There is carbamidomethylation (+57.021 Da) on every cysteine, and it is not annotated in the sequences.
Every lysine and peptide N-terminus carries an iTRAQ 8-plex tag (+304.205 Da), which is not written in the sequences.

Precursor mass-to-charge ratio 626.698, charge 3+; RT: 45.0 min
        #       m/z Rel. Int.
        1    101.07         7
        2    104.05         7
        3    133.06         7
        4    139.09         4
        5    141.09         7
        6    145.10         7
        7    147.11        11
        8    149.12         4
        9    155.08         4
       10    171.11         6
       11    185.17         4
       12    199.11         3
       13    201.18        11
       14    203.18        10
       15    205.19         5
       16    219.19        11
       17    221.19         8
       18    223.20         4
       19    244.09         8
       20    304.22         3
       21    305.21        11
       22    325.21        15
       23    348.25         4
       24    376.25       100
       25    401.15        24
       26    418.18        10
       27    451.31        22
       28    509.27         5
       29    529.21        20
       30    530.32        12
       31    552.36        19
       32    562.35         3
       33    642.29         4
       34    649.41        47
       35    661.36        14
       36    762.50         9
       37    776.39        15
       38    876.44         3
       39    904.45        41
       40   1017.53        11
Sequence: APGMDQLVLPTK
Probability correct: 99%
Close rivals: none close
PTMs: only the fixed ones
Formula: C70[13C]14H144N20[15N]2O23S
Calculated mass: 1877.0906 Da
Explained intensity: 77%
Bonds covered: 10 of 11
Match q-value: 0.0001
Precursor neutral mass: 1877.072 Da
Marked peaks: y1 451.31; y2 552.36; y3 649.41; y3 2+ 325.21; y4 762.50; b1 376.25; b3 530.32; b4 661.36; b5 776.39; b6 904.45; b7 1017.53; a1 348.25; a6 876.44; int. PG 155.08; int. PT 199.11; int. DQ 244.09; int. PGMD 401.15; int. PGMDQ 529.21; int. PGMDQL 642.29; Imm-Q 101.07; Imm-M 104.05; cleaved tag 305.21

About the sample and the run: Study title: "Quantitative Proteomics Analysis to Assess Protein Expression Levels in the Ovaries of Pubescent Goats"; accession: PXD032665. The sample was sourced from Capra hircus. The sample: strain: Anhui white goat; material: ovary; itraq mix: prepubertal and pubertal ovaries. Enzyme used for proteolysis: trypsin. Spectra were acquired on Q Exactive HF.